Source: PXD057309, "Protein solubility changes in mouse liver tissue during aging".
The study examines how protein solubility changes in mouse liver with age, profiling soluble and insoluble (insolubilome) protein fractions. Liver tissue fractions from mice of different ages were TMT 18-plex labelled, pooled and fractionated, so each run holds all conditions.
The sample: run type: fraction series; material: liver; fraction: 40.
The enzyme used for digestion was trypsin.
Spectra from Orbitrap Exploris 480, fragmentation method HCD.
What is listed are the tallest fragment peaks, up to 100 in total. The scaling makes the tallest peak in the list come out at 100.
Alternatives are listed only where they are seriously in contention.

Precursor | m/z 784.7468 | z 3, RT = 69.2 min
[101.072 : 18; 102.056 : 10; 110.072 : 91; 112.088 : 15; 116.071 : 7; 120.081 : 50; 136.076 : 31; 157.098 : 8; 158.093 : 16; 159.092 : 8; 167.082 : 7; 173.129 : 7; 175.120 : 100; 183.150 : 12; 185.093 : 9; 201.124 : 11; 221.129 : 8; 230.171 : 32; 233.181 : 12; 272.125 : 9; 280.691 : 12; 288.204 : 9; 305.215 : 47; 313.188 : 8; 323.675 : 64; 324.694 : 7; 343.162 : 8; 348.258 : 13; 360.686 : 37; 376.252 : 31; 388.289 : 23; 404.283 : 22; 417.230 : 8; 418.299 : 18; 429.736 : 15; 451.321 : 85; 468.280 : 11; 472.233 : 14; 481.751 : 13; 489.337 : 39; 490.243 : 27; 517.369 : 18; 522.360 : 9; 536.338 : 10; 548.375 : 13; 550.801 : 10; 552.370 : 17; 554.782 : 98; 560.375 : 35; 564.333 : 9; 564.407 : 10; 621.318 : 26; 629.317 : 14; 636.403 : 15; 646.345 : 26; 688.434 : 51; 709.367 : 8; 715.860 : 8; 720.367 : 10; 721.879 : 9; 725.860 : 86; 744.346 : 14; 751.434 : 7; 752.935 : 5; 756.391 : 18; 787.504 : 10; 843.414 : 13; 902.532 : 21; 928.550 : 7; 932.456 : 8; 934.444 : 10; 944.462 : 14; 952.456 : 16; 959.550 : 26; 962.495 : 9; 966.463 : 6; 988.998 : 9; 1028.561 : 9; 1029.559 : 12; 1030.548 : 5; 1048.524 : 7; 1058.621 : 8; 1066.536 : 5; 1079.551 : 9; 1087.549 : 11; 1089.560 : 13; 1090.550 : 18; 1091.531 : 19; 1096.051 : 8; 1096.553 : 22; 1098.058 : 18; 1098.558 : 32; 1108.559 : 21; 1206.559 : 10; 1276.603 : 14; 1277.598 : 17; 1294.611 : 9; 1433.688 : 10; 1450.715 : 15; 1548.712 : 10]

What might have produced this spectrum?
[+304.2071]-ALAQVDGVADFTVDRWER
Estimated probability: 90%

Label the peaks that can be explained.
immonium Q: 101.072
immonium E: 102.056
immonium R-NH3: 112.088
immonium F: 120.081
internal-GV: 157.098
y1-NH3: 158.093
immonium W: 159.092
internal-TV-CO: 173.129
y1: 175.120
internal-TV: 201.124
internal-VDG: 272.125
intact tag: 305.215
internal-LAQ: 313.188
y4 2+: 323.675
internal-QVD: 343.162
a1: 348.258
b1: 376.252
y3-H2O: 472.233
b2: 489.337
y3: 490.243
y8 2+: 554.782
b3: 560.375
y4-NH3: 629.317
y4: 646.345
b4: 688.434
y12 2+: 725.860
y5-NH3: 744.346
b5: 787.504
y6-NH3: 843.414
b6: 902.532
y16 2+: 932.456
y7-NH3: 944.462
b7: 959.550
y17 2+: 988.998
b8: 1058.621
b17 2+: 1089.560
y8-H2O: 1090.550
y8-NH3: 1091.531
y8: 1108.559
y9-NH3: 1206.559
y10-H2O: 1276.603
y10-NH3: 1277.598
y10: 1294.611
y12-NH3: 1433.688
y12: 1450.715
y13-NH3: 1548.712

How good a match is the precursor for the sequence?
The expected m/z is 784.7471, making the error -0.4 ppm.

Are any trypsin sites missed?
Yes; the enzyme missed 1, after R15.

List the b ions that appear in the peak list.
b1, b2, b3, b4, b5, b6, b7, b8 and b17.

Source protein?
Oxygen-dependent coproporphyrinogen-III oxidase, mitochondrial (Cpox, P36552), residues 155 to 172.